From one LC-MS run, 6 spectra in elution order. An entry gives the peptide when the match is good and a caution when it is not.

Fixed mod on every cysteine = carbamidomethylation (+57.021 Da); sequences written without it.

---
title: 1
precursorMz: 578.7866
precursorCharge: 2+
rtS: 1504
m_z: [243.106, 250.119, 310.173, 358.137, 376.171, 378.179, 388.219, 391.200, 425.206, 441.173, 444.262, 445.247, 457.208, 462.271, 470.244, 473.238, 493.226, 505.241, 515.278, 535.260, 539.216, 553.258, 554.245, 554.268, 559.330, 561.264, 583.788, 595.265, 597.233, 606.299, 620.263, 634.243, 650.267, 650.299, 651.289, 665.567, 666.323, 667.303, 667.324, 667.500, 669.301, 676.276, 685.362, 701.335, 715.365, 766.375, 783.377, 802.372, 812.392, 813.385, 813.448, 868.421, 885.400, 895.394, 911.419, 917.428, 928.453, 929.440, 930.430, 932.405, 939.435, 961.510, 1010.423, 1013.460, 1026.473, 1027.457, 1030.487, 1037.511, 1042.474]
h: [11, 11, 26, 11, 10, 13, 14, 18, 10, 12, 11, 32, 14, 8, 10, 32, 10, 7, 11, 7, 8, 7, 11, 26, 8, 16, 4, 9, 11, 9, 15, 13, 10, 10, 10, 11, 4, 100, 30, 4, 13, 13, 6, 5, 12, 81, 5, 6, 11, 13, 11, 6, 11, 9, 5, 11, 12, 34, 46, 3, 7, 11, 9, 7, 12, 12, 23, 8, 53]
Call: LNYVNQN[Deamidated]YK
ID confidence: strong, 90%
Lower-ranked matches: LNYVNQ[Deamidated]NYK, very weak, 5%
The fragments leave the site open.
Formula: C52H77N13O17 | Cleavages seen: 6 of 8 | Precursor neutral mass: 1155.559 Da
Fragment ions for the first candidate: 310.173 y2, 358.137 internal NQN[Deamidated], 391.200 b3, 425.206 y3, 457.208 internal VNQN[Deamidated], 473.238 b4-NH3, 505.241 internal YVNQ, 553.258 y4, 650.267 y5-NH3, 667.303 y5, 766.375 y6, 929.440 y7, 1026.473 y8-NH3

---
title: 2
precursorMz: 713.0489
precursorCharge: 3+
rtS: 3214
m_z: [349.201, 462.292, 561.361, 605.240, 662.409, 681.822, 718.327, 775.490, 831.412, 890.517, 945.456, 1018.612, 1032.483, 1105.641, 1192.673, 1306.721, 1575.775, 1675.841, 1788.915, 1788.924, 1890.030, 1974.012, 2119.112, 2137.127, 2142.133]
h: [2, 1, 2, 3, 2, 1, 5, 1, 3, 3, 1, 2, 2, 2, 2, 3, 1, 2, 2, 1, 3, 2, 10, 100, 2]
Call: QHNQD[Dehydrated]LINSSKDLTVLTTK
ID confidence: moderate, 80%
Precursor neutral mass: 2136.125 Da
Fragment ions: 462.292 y4, 561.361 y5, 605.240 b5, 662.409 y6, 681.822 b12++, 718.327 b6, 775.490 y7, 831.412 b7, 890.517 y8, 945.456 b8, 1018.612 y9, 1032.483 b9, 1105.641 y10, 1192.673 y11, 1306.721 y12, 1675.841 b15, 1788.924 b16, 1974.012 b18-NH3, 2137.127 precursor

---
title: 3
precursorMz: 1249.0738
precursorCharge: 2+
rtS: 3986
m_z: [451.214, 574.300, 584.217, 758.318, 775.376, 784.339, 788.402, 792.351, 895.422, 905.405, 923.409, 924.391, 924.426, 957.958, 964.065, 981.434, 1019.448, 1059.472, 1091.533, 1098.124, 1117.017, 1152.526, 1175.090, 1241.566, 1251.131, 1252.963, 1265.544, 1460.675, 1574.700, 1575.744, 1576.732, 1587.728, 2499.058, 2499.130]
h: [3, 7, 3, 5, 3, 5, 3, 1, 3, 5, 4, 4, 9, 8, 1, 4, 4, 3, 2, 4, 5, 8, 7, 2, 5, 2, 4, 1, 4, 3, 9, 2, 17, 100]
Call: YTGFDPEIGGPTTAGMNN[Deamidated]VQGVDR
ID confidence: weak, 45%
Lower-ranked matches: YTGFDPEIGGPTTAGMN[Deamidated]NVQGVDR, very weak, 10%
The fragments leave the site open.
Precursor neutral mass: 2496.133 Da
Fragment ions for the first candidate: 574.300 y5, 788.402 y7, 895.422 a8, 905.405 b8-H2O, 923.409 b8, 1019.448 b10-H2O, 1117.017 y22++, 1460.675 y14, 1574.700 y16

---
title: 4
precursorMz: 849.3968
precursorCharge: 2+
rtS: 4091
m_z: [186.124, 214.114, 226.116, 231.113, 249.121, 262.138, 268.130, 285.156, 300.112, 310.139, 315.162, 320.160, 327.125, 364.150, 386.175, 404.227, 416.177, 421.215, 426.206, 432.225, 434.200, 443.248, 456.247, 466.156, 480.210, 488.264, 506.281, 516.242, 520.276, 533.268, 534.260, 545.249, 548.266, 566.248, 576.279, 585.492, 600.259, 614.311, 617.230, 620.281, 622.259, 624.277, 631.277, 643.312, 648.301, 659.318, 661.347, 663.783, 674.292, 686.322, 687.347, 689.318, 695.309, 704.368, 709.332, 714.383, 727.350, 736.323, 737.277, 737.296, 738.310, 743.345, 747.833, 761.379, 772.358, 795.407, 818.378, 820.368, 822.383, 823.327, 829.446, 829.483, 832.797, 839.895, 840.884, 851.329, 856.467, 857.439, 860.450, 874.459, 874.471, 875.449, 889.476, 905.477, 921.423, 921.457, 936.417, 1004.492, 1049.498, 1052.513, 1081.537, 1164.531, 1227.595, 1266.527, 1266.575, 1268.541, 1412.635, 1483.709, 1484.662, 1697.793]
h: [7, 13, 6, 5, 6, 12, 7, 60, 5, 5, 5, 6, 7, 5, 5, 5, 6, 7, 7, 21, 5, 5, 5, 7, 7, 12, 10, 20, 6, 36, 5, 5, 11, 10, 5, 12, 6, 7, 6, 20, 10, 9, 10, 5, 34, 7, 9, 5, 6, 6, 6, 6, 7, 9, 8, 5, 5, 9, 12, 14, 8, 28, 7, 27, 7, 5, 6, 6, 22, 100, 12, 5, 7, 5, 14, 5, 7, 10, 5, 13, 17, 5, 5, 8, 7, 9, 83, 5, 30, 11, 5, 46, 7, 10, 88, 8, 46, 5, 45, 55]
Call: NVAFTDILSDGSSEN[Deamidated]K
ID confidence: strong, 90%
Formula: C71H112N18O30 | Cleavages seen: 10 of 15 | Precursor neutral mass: 1696.779 Da
Fragment ions: 186.124 a2, 262.138 y2, 268.130 b3-NH3, 285.156 b3, 320.160 internal AFT, 364.150 internal FTD, 404.227 a4, 432.225 b4, 443.248 internal TDIL, 516.242 b5-NH3, 533.268 b5, 622.259 y6, 631.277 b6-NH3, 648.301 b6, 737.296 y7, 761.379 b7, 840.884 precursor-NH3++, 856.467 b8-H2O, 857.439 b8-NH3, 874.471 b8, 1266.575 y12, 1484.662 y14, 1697.793 precursor

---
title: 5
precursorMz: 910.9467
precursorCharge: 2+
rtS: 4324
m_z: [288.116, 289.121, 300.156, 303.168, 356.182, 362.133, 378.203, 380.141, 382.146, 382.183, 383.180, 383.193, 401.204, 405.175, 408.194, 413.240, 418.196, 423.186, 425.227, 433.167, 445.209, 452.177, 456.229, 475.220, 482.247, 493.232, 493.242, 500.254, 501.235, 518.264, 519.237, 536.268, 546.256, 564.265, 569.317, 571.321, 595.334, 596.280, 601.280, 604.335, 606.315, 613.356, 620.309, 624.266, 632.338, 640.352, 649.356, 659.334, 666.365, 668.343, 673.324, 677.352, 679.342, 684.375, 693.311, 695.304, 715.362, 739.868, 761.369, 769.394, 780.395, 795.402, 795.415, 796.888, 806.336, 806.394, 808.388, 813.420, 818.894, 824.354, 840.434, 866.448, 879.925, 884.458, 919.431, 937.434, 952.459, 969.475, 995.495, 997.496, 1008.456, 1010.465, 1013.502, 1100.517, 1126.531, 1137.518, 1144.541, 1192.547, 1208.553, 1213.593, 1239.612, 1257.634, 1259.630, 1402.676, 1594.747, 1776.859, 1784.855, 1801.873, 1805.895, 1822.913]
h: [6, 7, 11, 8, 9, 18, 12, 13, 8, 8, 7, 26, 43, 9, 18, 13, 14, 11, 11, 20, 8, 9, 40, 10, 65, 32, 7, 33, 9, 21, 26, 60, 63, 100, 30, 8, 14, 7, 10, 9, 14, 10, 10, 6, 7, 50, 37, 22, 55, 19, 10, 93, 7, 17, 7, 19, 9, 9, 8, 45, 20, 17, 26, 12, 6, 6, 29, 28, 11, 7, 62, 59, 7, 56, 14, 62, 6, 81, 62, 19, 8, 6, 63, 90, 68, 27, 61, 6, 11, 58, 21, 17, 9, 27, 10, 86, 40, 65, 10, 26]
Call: LADTYLMEAEALGGT[Dehydrated]GAR
ID confidence: moderate, 80%
Precursor neutral mass: 1819.879 Da
Fragment ions: 300.156 b3, 378.203 internal TYL, 383.193 b4-H2O, 401.204 b4, 408.194 internal YLM, 425.227 y5-H2O, 445.209 internal LMEA, 482.247 y6-H2O, 493.232 internal DTYL, 500.254 y6, 536.268 a5, 546.256 b5-H2O, 564.265 b5, 595.334 y7-H2O, 620.309 y13-H2O++, 649.356 a6, 659.334 b6-H2O, 666.365 y8-H2O, 677.352 b6, 684.375 y8, 761.369 y15++, 780.395 a7, 795.415 y9-H2O, 808.388 b7, 813.420 y9, 818.894 y16++, 866.448 y10-H2O, 884.458 y10, 919.431 b8-H2O, 937.434 b8, 995.495 y11-H2O, 1008.456 b9, 1013.502 y11, 1126.531 y12-H2O, 1137.518 b10, 1144.541 y12, 1208.553 b11, 1239.612 y13-H2O, 1257.634 y13, 1402.676 y14-H2O

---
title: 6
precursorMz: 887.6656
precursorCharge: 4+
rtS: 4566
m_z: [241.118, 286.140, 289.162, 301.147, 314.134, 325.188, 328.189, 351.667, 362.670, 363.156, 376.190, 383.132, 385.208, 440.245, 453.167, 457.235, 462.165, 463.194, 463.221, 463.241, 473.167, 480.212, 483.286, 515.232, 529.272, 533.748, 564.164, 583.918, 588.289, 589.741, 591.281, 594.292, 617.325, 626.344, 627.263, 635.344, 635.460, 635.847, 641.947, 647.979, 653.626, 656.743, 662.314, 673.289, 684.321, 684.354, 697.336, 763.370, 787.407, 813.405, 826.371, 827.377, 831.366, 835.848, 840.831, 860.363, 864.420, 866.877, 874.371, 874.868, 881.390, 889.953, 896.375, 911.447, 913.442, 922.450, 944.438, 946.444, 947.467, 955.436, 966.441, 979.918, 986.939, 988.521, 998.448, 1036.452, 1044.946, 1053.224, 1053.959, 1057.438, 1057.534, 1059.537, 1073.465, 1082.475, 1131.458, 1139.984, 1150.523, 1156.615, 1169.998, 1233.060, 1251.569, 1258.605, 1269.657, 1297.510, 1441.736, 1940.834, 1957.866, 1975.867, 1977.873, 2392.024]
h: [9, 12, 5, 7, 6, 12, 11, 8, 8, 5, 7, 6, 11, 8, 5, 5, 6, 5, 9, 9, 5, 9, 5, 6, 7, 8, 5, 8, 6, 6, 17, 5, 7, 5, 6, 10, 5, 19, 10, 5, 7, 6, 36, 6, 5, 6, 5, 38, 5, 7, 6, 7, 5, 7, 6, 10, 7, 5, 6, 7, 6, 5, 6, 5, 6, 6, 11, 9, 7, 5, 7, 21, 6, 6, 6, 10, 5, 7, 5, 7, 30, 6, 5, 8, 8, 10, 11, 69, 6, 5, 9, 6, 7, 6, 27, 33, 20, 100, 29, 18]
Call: AIGQSNEMLIVIDGMPINN[Deamidated]GNNTNDGTTAQSSGGR
ID confidence: weak, 60%
Lower-ranked matches: AIGQSNEMLIVIDGMPIN[Deamidated]NGNNTNDGTTAQSSGGR, very weak, 10%; AIGQSNEMLIVIDGMPINNGNN[Deamidated]TNDGTTAQSSGGR, very weak, 10%; AIGQSNEMLIVIDGMPINNGN[Deamidated]NTNDGTTAQSSGGR, very weak, 10%
The fragments leave the site open.
Precursor neutral mass: 3546.633 Da
Fragment ions for the first candidate: 286.140 internal IDG, 289.162 y3, 325.188 internal PIN, 328.189 internal VID, 376.190 y4, 385.208 internal VIDG, 457.235 b5, 462.165 internal SNEM, 463.221 y5, 591.281 y6, 662.314 y7, 763.370 y8, 827.377 y32++++, 831.366 b8, 864.420 y9, 874.371 y18-H2O++, 874.868 y18-NH3++, 944.438 b9, 979.918 y20-NH3++, 1036.452 y11, 1044.946 y21-H2O++, 1053.959 y21++, 1057.534 b10, 1073.465 y22-H2O++, 1082.475 y22++, 1131.458 y23-NH3++, 1139.984 y23++, 1150.523 y12, 1156.615 b11, 1251.569 y13, 1441.736 b14, 1957.866 y20-H2O, 1975.867 y20, 2392.024 y24

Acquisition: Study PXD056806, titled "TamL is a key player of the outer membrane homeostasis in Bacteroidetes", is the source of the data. Derived from Flavobacterium johnsoniae. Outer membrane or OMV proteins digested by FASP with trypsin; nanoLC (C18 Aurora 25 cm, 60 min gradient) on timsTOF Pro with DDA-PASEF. Conditions of this sample: medium: CYE medium. Protease used: trypsin. The peptides were measured on timsTOF Pro.